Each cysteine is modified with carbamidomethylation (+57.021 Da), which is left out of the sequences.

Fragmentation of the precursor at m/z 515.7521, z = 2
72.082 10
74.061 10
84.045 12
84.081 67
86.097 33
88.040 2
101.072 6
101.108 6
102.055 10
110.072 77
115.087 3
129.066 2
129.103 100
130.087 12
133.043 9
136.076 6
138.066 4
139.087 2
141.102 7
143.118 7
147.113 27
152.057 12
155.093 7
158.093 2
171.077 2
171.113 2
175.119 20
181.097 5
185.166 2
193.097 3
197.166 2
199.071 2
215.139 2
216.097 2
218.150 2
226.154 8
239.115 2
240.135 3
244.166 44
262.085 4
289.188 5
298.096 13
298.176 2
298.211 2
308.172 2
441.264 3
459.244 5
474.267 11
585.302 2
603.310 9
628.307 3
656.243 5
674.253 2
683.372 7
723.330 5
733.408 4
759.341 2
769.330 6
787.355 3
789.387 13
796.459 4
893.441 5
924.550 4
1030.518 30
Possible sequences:
- HCTSSTLPK | high
Chemical formula: C42H71N13O15S; Error: -1.6 ppm; Explained intensity: 63%; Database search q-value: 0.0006; Source protein: Cytoskeleton-associated protein 5 (Ckap5, A2AGT5); Protein's organism: Mus musculus; Measured neutral mass: 1029.490 Da
Matched peaks: 74.061 is imm. T; 84.081 is imm. K-NH3; 86.097 is imm. L/I; 101.108 is imm. K; 110.072 is imm. H; 129.103 is y1-H2O; 130.087 is y1-NH3; 133.043 is imm. C(cam); 147.113 is y1; 226.154 is y2-H2O; 244.166 is y2; 298.096 is b2; 308.172 is y6-NH3^2+; 656.243 is b6-H2O; 674.253 is b6; 733.408 is y7; 769.330 is b7-H2O; 893.441 is y8

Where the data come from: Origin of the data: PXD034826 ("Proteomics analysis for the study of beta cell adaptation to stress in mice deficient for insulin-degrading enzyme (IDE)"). The sample originates from Mus musculus. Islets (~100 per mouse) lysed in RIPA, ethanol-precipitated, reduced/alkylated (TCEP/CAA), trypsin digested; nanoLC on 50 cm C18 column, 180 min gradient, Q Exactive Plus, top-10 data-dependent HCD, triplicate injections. Enzyme: trypsin. Note that fragments of known charge are reported as if singly charged.